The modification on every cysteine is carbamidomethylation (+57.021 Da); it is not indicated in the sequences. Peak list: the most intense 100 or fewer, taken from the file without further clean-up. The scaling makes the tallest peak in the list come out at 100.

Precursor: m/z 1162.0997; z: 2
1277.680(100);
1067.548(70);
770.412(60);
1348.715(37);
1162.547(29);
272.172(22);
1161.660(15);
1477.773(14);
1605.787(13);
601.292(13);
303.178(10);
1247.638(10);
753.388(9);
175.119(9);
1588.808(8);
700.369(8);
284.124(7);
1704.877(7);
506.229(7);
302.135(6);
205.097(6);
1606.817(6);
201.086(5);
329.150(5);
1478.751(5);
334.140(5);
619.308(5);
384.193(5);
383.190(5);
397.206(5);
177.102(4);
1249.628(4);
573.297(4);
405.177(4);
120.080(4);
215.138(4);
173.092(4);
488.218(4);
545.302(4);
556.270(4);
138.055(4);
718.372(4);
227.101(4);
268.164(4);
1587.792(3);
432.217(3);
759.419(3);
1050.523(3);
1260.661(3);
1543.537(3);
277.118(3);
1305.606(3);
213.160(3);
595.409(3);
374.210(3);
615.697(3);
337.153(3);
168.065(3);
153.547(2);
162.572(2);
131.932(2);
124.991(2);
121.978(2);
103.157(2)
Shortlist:
* GFEATLVQEAPIPAEPGALQER | very strong
Mods: none
Chemical formula: C103H163N27O34
Calculated mass: 2322.1856 Da
Explained intensity: 70%
Backbone bonds with an ion: 14 of 21
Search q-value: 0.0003
Precursor neutral mass: 2322.185 Da
Fragment annotation: 120.08 = imm F, 173.09 = AT internal, 175.12 = y1, 177.10 = a2, 201.09 = EA internal, 205.10 = b2, 213.16 = LV internal, 215.14 = TL internal, 227.10 = EP internal, 277.12 = FE internal, 284.12 = EPG internal, 302.14 = EAT internal, 334.14 = b3, 405.18 = b4, 432.22 = y3, 488.22 = b5-H2O, 506.23 = b5, 545.30 = y4, 601.29 = b6-H2O, 619.31 = b6, 700.37 = b7-H2O, 718.37 = b7, 753.39 = y7-NH3, 770.41 = y7, 1050.52 = y10-NH3, 1067.55 = y10, 1260.66 = y12-NH3, 1277.68 = y12, 1348.72 = y13, 1477.77 = y14, 1587.79 = y15-H2O, 1588.81 = y15-NH3, 1704.88 = y16

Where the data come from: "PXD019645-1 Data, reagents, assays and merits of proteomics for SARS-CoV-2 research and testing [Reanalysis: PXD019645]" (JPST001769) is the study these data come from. The sample was digested using trypsin. Instrument of acquisition: Orbitrap Fusion Lumos.